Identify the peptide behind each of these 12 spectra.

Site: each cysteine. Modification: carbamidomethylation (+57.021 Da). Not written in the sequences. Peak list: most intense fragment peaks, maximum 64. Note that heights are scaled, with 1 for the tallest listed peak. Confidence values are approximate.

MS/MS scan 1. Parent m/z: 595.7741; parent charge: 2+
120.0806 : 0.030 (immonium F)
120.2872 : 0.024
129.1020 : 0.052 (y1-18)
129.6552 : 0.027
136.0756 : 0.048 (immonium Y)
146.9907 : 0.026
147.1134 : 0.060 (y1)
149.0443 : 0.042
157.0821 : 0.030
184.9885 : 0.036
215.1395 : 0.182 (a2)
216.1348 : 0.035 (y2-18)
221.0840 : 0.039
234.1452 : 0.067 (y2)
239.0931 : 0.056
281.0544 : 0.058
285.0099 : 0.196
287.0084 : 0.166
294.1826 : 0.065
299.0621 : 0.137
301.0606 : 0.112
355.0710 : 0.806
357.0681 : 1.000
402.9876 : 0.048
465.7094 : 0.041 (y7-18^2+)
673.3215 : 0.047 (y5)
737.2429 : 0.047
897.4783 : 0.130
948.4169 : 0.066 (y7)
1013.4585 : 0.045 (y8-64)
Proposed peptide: IEQM[Oxidation]FYESK
Estimated confidence: 99%

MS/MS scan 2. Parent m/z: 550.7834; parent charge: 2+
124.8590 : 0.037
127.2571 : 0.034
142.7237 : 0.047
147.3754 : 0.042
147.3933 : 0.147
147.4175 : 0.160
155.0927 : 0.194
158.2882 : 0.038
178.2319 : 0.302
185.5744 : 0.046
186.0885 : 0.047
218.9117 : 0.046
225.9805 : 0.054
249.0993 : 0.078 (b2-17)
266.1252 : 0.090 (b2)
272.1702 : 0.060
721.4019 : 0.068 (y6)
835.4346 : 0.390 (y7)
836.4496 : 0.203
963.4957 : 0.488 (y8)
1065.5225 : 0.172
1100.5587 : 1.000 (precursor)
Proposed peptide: HQNTAVFQR
Estimated confidence: 90%

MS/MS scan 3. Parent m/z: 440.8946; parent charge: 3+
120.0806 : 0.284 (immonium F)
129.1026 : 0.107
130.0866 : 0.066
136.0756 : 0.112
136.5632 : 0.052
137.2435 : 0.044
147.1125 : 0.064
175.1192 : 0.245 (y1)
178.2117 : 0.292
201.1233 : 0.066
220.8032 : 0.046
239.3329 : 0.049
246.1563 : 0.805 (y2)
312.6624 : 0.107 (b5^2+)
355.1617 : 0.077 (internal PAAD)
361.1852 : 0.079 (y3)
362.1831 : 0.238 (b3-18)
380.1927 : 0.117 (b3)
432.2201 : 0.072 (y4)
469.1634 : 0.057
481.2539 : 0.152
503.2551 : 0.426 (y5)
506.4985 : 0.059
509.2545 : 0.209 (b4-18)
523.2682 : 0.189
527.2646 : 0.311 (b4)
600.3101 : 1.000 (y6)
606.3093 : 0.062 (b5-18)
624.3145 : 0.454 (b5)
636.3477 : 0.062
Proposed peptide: ELHFPPPAADAR
Estimated confidence: 99%

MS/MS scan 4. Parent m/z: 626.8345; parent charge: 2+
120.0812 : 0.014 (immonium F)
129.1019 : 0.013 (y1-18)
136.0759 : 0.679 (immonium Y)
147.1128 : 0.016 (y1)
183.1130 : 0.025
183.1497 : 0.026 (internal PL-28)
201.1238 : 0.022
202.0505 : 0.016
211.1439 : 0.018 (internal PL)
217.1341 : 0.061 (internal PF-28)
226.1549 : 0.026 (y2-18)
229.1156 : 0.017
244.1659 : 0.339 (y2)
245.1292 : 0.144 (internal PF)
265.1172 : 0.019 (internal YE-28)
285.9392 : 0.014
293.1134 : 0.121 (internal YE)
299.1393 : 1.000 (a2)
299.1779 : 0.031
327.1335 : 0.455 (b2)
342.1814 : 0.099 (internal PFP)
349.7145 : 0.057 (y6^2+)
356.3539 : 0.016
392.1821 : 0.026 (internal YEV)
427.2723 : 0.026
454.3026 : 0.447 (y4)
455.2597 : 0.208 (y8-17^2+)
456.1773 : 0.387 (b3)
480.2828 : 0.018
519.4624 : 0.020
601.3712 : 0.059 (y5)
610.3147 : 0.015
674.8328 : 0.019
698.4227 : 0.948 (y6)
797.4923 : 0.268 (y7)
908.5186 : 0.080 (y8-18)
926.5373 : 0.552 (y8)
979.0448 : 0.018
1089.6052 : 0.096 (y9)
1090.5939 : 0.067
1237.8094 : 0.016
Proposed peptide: YYEVPFPLPK
Estimated confidence: 99%

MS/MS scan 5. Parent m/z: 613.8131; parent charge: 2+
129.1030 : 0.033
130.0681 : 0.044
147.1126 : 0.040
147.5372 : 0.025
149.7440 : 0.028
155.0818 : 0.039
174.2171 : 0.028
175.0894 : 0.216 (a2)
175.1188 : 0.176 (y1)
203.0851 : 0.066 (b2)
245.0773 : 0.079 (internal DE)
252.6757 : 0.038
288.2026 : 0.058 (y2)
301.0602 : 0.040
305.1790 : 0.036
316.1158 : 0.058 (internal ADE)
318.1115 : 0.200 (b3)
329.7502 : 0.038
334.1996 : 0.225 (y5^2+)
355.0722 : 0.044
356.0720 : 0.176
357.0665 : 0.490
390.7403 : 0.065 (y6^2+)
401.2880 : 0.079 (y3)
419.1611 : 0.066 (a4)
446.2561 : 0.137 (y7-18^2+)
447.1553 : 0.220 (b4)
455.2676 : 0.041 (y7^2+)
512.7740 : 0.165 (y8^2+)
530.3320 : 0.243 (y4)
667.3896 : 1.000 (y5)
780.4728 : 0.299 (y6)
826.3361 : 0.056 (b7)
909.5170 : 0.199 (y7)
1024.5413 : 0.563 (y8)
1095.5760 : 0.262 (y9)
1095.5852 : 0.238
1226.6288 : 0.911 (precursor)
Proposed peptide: MADEIHEIIR
Estimated confidence: 99%

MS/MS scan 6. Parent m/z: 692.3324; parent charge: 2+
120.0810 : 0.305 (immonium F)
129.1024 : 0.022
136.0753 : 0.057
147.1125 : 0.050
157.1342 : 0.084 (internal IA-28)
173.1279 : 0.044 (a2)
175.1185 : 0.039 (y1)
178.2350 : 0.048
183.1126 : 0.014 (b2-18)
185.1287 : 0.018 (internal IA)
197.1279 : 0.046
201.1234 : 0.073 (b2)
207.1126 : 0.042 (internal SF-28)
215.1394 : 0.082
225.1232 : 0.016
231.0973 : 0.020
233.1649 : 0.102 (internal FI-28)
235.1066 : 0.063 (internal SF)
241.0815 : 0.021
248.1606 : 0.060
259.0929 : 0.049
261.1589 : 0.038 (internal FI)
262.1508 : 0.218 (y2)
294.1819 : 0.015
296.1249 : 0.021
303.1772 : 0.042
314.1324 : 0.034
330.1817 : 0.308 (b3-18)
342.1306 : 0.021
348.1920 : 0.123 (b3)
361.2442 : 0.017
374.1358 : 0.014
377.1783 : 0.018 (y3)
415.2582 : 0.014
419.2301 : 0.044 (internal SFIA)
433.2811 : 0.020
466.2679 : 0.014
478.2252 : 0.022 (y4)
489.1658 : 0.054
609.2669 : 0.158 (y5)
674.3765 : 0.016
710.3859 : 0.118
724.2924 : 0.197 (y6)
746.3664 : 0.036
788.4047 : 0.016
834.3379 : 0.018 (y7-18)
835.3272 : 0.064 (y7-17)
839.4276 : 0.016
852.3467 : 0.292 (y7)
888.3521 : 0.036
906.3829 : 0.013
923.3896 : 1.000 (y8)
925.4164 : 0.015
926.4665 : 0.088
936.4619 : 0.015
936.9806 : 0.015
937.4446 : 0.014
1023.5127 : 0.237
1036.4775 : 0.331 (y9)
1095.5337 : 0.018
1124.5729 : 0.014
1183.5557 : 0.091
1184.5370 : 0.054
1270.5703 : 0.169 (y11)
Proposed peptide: ISFIAQDMTDSR
Estimated confidence: 99%

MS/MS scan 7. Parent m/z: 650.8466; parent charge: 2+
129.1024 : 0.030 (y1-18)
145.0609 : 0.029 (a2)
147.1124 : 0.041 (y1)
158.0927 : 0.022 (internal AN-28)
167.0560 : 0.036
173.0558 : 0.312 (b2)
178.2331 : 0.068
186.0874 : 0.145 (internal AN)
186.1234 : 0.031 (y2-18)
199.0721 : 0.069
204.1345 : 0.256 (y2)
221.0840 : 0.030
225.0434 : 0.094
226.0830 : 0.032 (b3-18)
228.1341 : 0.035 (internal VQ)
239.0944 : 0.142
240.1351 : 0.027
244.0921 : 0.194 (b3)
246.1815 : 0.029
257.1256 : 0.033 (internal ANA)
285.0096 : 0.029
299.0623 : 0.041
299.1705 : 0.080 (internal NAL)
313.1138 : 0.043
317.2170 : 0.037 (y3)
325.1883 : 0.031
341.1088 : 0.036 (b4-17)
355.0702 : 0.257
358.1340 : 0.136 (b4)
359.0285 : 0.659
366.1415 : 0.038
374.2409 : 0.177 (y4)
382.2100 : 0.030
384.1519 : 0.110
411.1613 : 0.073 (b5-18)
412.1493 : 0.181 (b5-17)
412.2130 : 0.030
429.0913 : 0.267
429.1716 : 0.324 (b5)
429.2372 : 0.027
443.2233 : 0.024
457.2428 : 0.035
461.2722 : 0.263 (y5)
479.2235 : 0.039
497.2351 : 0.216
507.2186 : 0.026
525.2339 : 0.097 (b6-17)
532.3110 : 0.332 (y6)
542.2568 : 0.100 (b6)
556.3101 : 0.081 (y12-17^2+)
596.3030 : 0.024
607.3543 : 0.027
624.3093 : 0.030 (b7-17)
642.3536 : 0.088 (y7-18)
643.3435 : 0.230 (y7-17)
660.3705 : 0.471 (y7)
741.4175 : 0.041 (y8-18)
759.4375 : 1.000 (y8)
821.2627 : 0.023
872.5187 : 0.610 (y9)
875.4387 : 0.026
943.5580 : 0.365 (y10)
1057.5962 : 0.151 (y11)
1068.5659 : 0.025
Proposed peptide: DGANALVQASGIGK
Estimated confidence: 99%

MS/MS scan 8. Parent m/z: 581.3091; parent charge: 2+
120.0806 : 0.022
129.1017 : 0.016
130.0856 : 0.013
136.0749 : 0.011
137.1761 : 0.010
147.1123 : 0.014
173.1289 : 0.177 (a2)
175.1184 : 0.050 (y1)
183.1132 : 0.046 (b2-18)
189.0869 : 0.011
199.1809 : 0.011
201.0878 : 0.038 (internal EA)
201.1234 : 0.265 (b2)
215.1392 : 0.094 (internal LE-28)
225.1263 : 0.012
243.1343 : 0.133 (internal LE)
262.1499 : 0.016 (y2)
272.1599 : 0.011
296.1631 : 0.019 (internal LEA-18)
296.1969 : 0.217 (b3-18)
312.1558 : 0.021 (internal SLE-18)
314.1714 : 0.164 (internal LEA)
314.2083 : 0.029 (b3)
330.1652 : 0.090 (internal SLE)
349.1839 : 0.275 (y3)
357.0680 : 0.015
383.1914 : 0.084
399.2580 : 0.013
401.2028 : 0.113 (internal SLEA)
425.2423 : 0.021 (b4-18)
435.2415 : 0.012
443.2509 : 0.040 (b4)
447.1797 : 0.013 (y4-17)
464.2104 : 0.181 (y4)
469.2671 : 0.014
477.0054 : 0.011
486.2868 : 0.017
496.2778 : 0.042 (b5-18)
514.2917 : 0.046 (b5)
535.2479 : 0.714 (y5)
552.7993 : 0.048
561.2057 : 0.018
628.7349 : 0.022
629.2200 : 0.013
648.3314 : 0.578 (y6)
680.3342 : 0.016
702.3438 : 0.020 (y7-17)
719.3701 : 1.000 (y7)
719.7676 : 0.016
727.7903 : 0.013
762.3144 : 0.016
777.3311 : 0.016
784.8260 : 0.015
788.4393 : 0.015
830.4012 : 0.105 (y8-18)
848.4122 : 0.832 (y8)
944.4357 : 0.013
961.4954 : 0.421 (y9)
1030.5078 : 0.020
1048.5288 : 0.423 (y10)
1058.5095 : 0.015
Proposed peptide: LSLEAIADSSR
Estimated confidence: 99%

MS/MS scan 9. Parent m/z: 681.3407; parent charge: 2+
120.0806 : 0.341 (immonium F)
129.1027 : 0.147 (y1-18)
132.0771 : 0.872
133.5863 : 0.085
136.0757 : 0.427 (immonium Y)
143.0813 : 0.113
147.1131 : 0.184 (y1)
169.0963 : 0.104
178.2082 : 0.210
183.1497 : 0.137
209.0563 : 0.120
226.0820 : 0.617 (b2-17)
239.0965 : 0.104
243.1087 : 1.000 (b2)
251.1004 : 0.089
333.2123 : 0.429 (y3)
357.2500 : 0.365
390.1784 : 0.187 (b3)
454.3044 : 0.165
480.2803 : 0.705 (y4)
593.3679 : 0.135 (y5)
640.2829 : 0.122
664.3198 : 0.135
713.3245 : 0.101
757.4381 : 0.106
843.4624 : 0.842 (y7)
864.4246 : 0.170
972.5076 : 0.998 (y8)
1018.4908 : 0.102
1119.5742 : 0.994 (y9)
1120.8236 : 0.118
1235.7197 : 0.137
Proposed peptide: NQFESYIFSVK
Estimated confidence: 99%

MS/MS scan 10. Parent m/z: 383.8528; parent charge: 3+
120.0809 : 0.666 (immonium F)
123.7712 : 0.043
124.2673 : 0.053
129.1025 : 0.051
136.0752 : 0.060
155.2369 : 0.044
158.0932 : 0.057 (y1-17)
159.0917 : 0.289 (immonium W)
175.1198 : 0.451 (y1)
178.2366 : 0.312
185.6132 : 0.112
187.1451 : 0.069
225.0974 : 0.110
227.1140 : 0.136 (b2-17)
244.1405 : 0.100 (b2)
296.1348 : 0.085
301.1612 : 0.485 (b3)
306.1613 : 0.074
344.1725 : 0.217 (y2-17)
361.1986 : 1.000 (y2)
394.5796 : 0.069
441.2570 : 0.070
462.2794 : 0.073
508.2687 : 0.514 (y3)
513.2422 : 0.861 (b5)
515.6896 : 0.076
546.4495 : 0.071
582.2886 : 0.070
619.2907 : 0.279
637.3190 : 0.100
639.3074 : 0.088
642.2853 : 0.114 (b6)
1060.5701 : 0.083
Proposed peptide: SRGPDEFWR
Estimated confidence: 99%

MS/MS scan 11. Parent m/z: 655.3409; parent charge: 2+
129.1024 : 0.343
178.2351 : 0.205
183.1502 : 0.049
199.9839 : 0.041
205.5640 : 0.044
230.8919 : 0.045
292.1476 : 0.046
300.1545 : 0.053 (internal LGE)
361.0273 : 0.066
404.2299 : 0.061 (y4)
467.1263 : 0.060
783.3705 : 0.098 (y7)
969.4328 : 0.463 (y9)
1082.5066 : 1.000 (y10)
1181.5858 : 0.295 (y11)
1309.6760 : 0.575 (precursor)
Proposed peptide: KVLGEYSEATGR
Estimated confidence: 90%

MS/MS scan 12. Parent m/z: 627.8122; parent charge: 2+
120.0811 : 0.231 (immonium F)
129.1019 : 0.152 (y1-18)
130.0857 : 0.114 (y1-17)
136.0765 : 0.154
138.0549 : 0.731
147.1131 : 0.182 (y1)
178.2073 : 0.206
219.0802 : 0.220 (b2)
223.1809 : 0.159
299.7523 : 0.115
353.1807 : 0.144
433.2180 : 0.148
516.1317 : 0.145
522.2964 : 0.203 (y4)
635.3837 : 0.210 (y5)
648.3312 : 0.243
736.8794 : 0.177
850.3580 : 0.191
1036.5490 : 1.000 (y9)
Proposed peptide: AM[Oxidation]SAGWIFIDK
Estimated confidence: 90%

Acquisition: The study's record names Spodoptera frugiperda and Trichoplusia ni. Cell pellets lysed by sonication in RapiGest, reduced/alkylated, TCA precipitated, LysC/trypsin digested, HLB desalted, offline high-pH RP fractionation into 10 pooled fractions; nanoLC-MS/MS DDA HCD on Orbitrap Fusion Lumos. The digestion used trypsin. Fragment m/z values are singly charged equivalents where a charge could be assigned, and as recorded otherwise.